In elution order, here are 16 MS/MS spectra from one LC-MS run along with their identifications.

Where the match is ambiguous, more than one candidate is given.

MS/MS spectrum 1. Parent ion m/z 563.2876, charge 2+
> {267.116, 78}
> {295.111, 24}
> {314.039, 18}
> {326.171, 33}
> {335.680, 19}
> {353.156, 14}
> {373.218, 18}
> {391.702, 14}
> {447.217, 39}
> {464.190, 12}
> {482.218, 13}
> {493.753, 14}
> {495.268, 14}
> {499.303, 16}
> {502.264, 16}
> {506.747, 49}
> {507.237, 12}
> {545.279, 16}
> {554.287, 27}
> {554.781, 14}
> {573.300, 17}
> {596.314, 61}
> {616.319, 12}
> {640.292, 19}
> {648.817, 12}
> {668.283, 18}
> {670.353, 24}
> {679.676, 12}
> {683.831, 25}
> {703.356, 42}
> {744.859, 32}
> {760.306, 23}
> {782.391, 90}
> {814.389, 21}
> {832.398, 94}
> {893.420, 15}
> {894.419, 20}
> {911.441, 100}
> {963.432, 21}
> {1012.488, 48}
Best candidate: LTEWTNHPK
Assignment confidence: 99%
Modifications: none
Molecular formula: C51H76N14O15
Precursor mass error: -0.7 ppm
Matched intensity: 46%
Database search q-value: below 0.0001
Marked peaks: b3-18 at 326.171, int TNH at 353.156, y6(2+) at 391.702, y7-18(2+) at 447.217, y4 at 495.268, y8(2+) at 506.747, p-18(2+) at 554.287, p-17(2+) at 554.781, y5 at 596.314, y6 at 782.391, y7-18 at 893.420, y7-17 at 894.419, y7 at 911.441, y8 at 1012.488
Likely interfering peptide: LVPPEKEEKPSGSEAPAEPTR (4+), giving y3 at 373.218, y4 at 502.264, y5 at 573.300, y6 at 670.353

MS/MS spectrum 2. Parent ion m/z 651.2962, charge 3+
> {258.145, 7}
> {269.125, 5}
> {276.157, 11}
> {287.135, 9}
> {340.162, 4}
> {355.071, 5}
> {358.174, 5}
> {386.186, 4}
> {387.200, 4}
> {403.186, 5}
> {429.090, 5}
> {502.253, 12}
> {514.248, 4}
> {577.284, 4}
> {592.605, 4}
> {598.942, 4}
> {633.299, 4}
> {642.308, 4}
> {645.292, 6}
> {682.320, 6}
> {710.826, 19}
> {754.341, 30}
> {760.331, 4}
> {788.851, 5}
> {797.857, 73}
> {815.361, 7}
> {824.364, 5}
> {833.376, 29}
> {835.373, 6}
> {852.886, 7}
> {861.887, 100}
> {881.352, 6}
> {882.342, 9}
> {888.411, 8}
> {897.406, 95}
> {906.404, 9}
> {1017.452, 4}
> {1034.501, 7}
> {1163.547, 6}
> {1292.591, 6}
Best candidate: SAAGASSGAEEKAEETAEEK
Assignment confidence: 99%
Modifications: none
Molecular formula: C77H126N22O37
Precursor mass error: +0.7 ppm
Matched intensity: 83%
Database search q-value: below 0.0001
Marked peaks: y2-18 at 258.145, b4-18 at 269.125, y2 at 276.157, b4 at 287.135, b5-18 at 340.162, b5 at 358.174, y5 at 577.284, p-18(3+) at 645.292, y12(2+) at 682.320, y13(2+) at 710.826, y14(2+) at 754.341, y15-18(2+) at 788.851, y15(2+) at 797.857, y16-18(2+) at 824.364, y16(2+) at 833.376, y7 at 835.373, y17-18(2+) at 852.886, y17(2+) at 861.887, y18(2+) at 897.406, y8 at 906.404, y9 at 1034.501, y10 at 1163.547, y11 at 1292.591

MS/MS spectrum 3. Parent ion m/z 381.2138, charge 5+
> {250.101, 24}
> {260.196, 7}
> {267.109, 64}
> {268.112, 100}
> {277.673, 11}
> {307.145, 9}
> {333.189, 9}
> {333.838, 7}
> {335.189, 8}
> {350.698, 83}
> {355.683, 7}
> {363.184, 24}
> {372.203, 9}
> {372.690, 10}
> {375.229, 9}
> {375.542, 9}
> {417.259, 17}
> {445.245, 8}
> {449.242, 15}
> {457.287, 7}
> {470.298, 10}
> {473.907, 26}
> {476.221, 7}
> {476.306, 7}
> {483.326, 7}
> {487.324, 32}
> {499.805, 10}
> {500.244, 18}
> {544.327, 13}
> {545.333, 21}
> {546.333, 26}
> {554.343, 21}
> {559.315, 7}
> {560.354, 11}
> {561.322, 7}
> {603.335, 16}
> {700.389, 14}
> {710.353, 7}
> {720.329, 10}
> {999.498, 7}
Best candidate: LLKGAPVSHPSDPWNKR
Assignment confidence: 90%
Modifications: none
Molecular formula: C86H136N26O23
Precursor mass error: +2.9 ppm
Matched intensity: 29%
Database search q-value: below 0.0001
Marked peaks: y8(3+) at 333.838, y5(2+) at 350.698, b8-17(2+) at 375.229, y3 at 417.259, y12(3+) at 473.907, b5 at 483.326, y8(2+) at 500.244, y4 at 603.335, y5 at 700.389, y12(2+) at 710.353, y8 at 999.498

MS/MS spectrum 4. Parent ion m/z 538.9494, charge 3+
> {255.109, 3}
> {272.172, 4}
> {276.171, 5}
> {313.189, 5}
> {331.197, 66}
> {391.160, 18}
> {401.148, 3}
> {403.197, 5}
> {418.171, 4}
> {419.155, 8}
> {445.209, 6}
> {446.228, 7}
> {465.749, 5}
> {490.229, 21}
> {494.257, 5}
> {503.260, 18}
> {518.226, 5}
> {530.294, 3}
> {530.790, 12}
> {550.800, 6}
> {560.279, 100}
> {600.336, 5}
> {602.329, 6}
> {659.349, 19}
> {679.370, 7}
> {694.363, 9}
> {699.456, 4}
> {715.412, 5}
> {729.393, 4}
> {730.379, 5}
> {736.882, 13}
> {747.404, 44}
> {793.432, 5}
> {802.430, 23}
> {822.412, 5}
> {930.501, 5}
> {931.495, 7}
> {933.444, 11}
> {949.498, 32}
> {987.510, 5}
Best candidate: AADGTVLGHVGEVHPR
Assignment confidence: 90%
Modifications: none
Molecular formula: C69H111N23O22
Precursor mass error: -0.6 ppm
Matched intensity: 13%
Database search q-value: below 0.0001
Marked peaks: y2 at 272.172, y8(2+) at 465.749, y9(2+) at 494.257, y10(2+) at 550.800, y11(2+) at 600.336, y13(2+) at 679.370, y6 at 694.363, y14(2+) at 736.882, y7 at 793.432, b9 at 822.412, y9 at 987.510
Likely interfering peptide: KFGSVLDPSK (2+), giving b2 at 276.171, y3 at 331.197, b7 at 747.404, y8 at 802.430, y9 at 949.498

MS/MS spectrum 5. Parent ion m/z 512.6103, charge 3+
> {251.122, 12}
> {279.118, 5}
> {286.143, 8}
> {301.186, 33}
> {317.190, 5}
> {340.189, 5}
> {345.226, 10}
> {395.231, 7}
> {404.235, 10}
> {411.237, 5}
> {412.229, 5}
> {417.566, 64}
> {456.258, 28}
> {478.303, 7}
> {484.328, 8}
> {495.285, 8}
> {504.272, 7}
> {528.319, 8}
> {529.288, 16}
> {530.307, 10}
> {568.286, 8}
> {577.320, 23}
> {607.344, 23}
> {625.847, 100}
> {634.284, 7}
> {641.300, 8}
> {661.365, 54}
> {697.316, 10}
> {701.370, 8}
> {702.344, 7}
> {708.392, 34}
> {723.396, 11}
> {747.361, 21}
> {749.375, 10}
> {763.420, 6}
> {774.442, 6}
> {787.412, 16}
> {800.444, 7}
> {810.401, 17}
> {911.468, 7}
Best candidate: DVAPELPPRTDAVR
Assignment confidence: 90%
Modifications: none
Molecular formula: C66H110N20O22
Precursor mass error: -0.8 ppm
Matched intensity: 45%
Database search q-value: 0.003
Marked peaks: b3 at 286.143, int PEL at 340.189, y3 at 345.226, y11(3+) at 417.566, y8(2+) at 456.258, y10(2+) at 577.320, y11(2+) at 625.847, y12(2+) at 661.365

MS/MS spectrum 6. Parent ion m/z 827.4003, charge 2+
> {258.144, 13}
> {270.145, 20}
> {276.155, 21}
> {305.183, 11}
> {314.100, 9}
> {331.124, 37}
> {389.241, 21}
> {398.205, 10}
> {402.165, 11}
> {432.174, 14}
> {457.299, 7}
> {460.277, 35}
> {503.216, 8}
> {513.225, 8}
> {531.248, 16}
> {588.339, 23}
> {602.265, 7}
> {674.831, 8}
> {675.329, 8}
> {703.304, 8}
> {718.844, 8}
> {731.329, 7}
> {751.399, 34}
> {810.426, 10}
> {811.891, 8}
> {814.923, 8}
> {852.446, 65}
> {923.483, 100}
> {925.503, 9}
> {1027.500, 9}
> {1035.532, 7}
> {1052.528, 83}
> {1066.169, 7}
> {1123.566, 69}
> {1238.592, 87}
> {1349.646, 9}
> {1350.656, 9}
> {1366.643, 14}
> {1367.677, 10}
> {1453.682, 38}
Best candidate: VTSQDAEATYQALEK
Assignment confidence: 99%
Modifications: none
Molecular formula: C70H112N18O28
Precursor mass error: -2.0 ppm
Matched intensity: 78%
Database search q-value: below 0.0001
Marked peaks: y2-18 at 258.144, b3-18 at 270.145, y2 at 276.155, int SQD at 331.124, y3 at 389.241, b4-18 at 398.205, int SQDA at 402.165, int TSQD at 432.174, y4 at 460.277, y5 at 588.339, y6 at 751.399, y7 at 852.446, y8 at 923.483, y9 at 1052.528, y10 at 1123.566, y11 at 1238.592, y12 at 1366.643, y13 at 1453.682

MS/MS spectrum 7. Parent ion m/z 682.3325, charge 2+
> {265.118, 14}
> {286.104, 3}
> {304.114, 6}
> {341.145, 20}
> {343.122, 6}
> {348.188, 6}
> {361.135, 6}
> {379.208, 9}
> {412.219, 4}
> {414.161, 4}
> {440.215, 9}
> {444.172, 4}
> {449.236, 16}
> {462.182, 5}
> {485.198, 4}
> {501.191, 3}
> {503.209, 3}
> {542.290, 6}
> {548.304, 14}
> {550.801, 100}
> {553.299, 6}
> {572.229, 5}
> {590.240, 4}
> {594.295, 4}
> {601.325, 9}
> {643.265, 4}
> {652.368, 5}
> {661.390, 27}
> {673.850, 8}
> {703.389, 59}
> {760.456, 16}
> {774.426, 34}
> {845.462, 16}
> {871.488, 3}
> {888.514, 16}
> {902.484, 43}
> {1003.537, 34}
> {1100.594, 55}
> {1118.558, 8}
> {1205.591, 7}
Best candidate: SASDTGAAPNIGFR
Assignment confidence: 99%
Modifications: none
Molecular formula: C57H90N18O21
Precursor mass error: -1.7 ppm
Matched intensity: 43%
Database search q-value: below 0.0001
Marked peaks: int SDT-18 at 286.104, int SDT at 304.114, b4-18 at 343.122, b4 at 361.135, y3 at 379.208, b5-18 at 444.172, b5 at 462.182, b6-18 at 501.191, b7-18 at 572.229, b7 at 590.240, y12-18(2+) at 594.295, b8-18 at 643.265, y6 at 703.389, y7 at 774.426, y8 at 845.462, y9 at 902.484, y10 at 1003.537, y11 at 1118.558, y12 at 1205.591
Likely interfering peptide: YTPDQVLVTSGGK (2+), giving b2 at 265.118, y4 at 348.188, y5 at 449.236, y6 at 548.304, y7 at 661.390, y8 at 760.456, y9 at 888.514, y11 at 1100.594

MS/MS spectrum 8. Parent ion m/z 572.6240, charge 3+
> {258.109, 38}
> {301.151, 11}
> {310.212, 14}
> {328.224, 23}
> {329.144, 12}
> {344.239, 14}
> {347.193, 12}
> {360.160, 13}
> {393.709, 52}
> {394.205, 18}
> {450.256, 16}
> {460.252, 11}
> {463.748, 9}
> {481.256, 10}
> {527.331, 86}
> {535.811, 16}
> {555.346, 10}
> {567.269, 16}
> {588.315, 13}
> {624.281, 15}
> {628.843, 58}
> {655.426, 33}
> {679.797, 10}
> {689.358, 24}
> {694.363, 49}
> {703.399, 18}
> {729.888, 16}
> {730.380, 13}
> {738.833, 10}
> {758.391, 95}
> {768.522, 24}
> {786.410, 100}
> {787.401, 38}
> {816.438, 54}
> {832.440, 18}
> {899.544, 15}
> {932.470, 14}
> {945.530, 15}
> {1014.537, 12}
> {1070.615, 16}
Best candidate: AEGAMDAGNMLKPALAR
Assignment confidence: 99%
Modifications: none
Molecular formula: C71H122N22O23S2
Precursor mass error: +0.4 ppm
Matched intensity: 43%
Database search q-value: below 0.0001
Marked peaks: b3 at 258.109, a4 at 301.151, b4 at 329.144, y5 at 527.331, y10(2+) at 535.811, y12(2+) at 628.843, y6 at 655.426, y13(2+) at 694.363, y14(2+) at 729.888, y15(2+) at 758.391, y8 at 899.544, y10 at 1070.615

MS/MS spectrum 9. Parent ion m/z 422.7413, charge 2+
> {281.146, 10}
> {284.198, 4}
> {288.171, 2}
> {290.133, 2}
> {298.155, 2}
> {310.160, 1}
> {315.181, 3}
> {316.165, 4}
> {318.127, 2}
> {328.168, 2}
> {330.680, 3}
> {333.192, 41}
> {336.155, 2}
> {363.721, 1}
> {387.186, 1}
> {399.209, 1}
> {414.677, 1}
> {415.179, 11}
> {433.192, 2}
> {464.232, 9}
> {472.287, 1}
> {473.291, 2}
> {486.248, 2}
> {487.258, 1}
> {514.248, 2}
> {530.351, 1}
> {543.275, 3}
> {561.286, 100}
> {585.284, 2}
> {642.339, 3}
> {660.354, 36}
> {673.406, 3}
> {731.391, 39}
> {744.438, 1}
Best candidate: IAVPMWK
Assignment confidence: 99%
Modifications: none
Molecular formula: C41H65N9O8S
Precursor mass error: +0.4 ppm
Matched intensity: 90%
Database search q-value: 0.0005
Marked peaks: y4(2+) at 281.146, b3 at 284.198, int MW-28 at 290.133, y2-18 at 315.181, y2-17 at 316.165, int MW at 318.127, int VPM at 328.168, y5(2+) at 330.680, y2 at 333.192, int AVPM at 399.209, int PMW at 415.179, y3 at 464.232, int VPMW at 514.248, y4-18 at 543.275, y4 at 561.286, y5 at 660.354, y6 at 731.391

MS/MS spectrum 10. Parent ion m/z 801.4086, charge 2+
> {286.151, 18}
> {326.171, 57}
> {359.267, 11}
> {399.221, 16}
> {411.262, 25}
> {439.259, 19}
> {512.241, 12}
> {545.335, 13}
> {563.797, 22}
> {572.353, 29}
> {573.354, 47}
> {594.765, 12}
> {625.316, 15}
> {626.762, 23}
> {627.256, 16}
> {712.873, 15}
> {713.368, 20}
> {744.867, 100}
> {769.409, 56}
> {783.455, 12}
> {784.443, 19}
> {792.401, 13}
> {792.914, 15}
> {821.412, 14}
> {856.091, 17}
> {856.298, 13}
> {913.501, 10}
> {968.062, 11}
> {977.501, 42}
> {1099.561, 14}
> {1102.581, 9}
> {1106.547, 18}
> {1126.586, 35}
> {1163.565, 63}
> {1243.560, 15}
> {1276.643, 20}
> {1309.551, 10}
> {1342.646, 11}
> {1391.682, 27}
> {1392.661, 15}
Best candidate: LPDLGEGVM[Oxidation]EGELVK
Assignment confidence: 99%
Modifications: oxidation on M9
Molecular formula: C69H116N16O25S
Precursor mass error: +0.5 ppm
Matched intensity: 59%
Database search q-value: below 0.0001
Marked peaks: b3 at 326.171, y3 at 359.267, a4 at 411.262, b4 at 439.259, int PDLGE at 512.241, y5 at 545.335, b6 at 625.316, y14-64(2+) at 712.873, y14(2+) at 744.867, p-64(2+) at 769.409, p-18(2+) at 792.401, y7 at 821.412, y9-64 at 913.501, y9 at 977.501, y10 at 1106.547, y11 at 1163.565, b12 at 1243.560, y12 at 1276.643, y13 at 1391.682

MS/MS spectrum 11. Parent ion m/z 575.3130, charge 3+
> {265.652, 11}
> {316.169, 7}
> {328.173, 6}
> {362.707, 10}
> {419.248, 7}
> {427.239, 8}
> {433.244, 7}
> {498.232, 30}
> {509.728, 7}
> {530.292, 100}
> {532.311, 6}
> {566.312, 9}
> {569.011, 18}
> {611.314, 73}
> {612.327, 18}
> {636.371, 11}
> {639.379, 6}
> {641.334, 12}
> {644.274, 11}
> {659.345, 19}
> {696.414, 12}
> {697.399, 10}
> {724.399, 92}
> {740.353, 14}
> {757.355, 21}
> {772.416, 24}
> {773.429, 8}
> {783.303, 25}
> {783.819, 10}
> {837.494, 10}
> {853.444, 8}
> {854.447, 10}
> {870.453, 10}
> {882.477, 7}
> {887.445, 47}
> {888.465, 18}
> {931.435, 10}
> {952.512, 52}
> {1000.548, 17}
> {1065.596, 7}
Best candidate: REPDLLLDLEPGTGAK
Assignment confidence: 99%
Modifications: none
Molecular formula: C75H126N20O26
Precursor mass error: +1.1 ppm
Matched intensity: 66%
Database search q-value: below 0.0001
Marked peaks: y6(2+) at 265.652, b6(2+) at 362.707, b7(2+) at 419.248, y5 at 433.244, b4 at 498.232, y6 at 530.292, b5 at 611.314, y7-18 at 641.334, y7 at 659.345, b6 at 724.399, y8 at 772.416, b7 at 837.494, y9 at 887.445, b8 at 952.512, y10 at 1000.548, b9 at 1065.596

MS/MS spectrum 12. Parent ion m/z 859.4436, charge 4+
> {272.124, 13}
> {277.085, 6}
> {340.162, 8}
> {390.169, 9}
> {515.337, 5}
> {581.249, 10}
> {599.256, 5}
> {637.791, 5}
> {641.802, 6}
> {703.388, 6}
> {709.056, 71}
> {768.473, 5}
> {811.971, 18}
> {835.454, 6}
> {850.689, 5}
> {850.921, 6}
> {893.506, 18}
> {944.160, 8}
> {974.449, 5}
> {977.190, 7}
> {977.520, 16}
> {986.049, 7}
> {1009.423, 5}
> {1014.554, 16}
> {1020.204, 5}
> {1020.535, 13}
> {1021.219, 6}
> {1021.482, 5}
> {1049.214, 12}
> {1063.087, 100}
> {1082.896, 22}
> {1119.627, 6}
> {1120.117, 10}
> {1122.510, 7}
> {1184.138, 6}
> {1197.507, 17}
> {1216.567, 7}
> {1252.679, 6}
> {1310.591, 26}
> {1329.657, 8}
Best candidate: STTSEVYYHEIPGGQYSNLRPQVAELGLLGR
Assignment confidence: 90%
Modifications: none
Molecular formula: C152H236N42O49
Precursor mass error: +5.4 ppm
Matched intensity: 79%
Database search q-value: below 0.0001
Marked peaks: b3-18 at 272.124, int PGGQ at 340.162, y5 at 515.337, b10(2+) at 599.256, y20(3+) at 709.056, y15(2+) at 811.971, y23(3+) at 835.454, y16(2+) at 893.506, y25(3+) at 944.160, y26(3+) at 977.190, y18-17(2+) at 977.520, y18(2+) at 986.049, y19(2+) at 1014.554, y27(3+) at 1020.204, y27(3+)+i at 1020.535, y28(3+) at 1049.214, y20(2+) at 1063.087, y29(3+) at 1082.896, y21(2+) at 1119.627, y22(2+) at 1184.138, b10 at 1197.507, y23(2+) at 1252.679, b11 at 1310.591

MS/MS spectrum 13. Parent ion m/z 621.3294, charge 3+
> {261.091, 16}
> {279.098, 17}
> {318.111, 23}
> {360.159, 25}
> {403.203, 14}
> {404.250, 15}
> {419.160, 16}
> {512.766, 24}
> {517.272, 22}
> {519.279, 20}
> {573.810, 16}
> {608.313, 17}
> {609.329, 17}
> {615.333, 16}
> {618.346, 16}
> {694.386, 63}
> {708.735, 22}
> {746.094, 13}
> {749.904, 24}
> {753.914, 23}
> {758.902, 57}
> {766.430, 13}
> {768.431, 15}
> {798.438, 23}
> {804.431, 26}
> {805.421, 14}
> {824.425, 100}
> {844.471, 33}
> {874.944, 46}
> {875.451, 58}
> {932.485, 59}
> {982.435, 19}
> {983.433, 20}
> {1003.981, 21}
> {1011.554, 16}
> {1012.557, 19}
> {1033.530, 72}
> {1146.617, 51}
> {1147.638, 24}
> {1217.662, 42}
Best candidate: LTMEGLALTGAWVDKEK
Assignment confidence: 99%
Modifications: none
Molecular formula: C83H136N20O26S
Precursor mass error: +0.4 ppm
Matched intensity: 67%
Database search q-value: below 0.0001
Marked peaks: int ME at 261.091, int MEG at 318.111, y3 at 404.250, int TMEG at 419.160, y9(2+) at 517.272, y4 at 519.279, y10(2+) at 573.810, y11(2+) at 609.329, p-18(3+) at 615.333, y5 at 618.346, y13(2+) at 694.386, y14-18(2+) at 749.904, y14(2+) at 758.902, y6 at 804.431, y15(2+) at 824.425, y16(2+) at 874.944, y7 at 875.451, y8 at 932.485, y9 at 1033.530, y10 at 1146.617, y11 at 1217.662

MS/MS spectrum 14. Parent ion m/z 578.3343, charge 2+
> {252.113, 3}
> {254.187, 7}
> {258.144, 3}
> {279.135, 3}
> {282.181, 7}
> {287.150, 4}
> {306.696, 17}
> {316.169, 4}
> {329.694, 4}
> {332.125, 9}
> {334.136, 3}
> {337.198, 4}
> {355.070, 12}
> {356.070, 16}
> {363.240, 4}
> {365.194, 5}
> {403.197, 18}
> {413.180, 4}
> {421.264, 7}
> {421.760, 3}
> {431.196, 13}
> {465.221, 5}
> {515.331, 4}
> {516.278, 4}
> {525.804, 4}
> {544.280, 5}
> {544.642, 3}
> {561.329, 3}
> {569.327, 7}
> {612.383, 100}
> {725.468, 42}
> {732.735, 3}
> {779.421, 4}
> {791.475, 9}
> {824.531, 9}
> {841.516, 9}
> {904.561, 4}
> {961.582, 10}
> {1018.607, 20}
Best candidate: HGGILQYVLR
Assignment confidence: 90%
Modifications: none
Molecular formula: C53H86N16O13
Precursor mass error: -1.7 ppm
Matched intensity: 16%
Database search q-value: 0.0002
Marked peaks: b3 at 252.113, a4 at 337.198, b4 at 365.194, p-18(2+) at 569.327, y6 at 791.475, y7 at 904.561, y8 at 961.582, y9 at 1018.607

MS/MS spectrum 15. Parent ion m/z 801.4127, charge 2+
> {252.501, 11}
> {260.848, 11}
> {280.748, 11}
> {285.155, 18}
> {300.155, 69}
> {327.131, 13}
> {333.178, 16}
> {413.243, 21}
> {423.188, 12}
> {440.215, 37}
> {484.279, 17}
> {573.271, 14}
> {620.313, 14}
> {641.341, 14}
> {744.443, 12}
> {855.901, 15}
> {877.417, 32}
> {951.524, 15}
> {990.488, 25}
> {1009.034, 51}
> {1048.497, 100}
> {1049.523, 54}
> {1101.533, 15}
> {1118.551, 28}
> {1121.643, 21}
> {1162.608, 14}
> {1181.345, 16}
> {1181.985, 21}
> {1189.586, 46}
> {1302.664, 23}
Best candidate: DALLAQLQEMGVDAK
Assignment confidence: 99%
Modifications: none
Molecular formula: C68H116N18O24S
Precursor mass error: -1.4 ppm
Matched intensity: 40%
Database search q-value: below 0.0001
Marked peaks: b3 at 300.155, y3 at 333.178, b4 at 413.243, b5 at 484.279, y6 at 620.313, y8 at 877.417, y9 at 990.488, y10-17 at 1101.533, y10 at 1118.551, y11 at 1189.586, y12 at 1302.664

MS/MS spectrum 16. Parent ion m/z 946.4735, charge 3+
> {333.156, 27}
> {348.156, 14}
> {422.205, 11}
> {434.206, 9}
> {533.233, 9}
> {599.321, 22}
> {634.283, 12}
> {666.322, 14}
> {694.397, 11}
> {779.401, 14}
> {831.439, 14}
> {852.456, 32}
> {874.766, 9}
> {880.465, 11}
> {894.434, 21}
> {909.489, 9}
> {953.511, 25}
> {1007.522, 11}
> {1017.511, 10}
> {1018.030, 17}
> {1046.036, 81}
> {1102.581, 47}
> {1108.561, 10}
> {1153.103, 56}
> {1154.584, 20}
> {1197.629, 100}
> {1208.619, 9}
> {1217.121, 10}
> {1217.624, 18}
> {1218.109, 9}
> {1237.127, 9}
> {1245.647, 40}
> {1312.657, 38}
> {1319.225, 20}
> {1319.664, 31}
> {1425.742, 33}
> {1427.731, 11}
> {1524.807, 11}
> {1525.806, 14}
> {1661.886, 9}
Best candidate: AEFGQTLGSEGVHVIDPFTGTGTFITR
Assignment confidence: 99%
Modifications: none
Molecular formula: C127H193N33O41
Precursor mass error: -1.6 ppm
Matched intensity: 76%
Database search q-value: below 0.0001
Marked peaks: int FGQ at 333.156, b3 at 348.156, int FGQT at 434.206, b5 at 533.233, y11(2+) at 599.321, b6 at 634.283, y6 at 694.397, y15(2+) at 831.439, y8 at 852.456, y17(2+) at 909.489, y9 at 953.511, y19(2+) at 1017.511, y20(2+) at 1046.036, y21(2+) at 1102.581, y22(2+) at 1153.103, y11 at 1197.629, y23-17(2+) at 1208.619, y23(2+) at 1217.121, y23(2+)+i at 1217.624, y24-17(2+) at 1237.127, y24(2+) at 1245.647, y12 at 1312.657, y13 at 1425.742, y14 at 1524.807, y14+i at 1525.806, y15 at 1661.886

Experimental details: The sample material stems from Myxococcus xanthus DK 1622. Experimental condition: strain: DK1622 background; material: cells. The proteins had been digested by trypsin. Fragment spectra were generated by HCD and measured on Orbitrap Exploris 480.